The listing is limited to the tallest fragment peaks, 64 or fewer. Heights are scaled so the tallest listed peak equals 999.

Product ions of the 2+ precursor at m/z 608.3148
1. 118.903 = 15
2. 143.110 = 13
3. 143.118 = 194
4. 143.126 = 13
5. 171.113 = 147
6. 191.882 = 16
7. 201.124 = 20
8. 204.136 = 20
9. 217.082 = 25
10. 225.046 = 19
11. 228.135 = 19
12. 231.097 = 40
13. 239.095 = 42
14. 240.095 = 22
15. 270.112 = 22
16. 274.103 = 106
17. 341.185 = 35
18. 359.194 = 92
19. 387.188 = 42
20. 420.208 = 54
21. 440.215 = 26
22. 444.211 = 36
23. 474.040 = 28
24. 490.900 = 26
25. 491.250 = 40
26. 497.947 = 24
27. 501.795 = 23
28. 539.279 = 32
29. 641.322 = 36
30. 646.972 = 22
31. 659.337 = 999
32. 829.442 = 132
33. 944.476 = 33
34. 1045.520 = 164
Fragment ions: y2 at 204.14, y4 at 420.21, y5 at 491.25, y7 at 659.34, y9 at 829.44, y10 at 944.48, y11 at 1045.52, b2 at 171.11, b4 at 387.19, b5 at 444.21, y7-H2O at 641.32, b6-H2O at 539.28, a2 at 143.12, a4 at 359.19, int(VT) at 201.12, int(TD) at 217.08, int(TDG) at 274.10
Suggested sequence: AVTDGIPAASEGK (confident)
Modified residues: none; Chemical formula: C51H86N14O20; Error: +0.6 ppm; Species: Homo sapiens

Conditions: Biological source: Homo sapiens. Fragment ions were generated by HCD.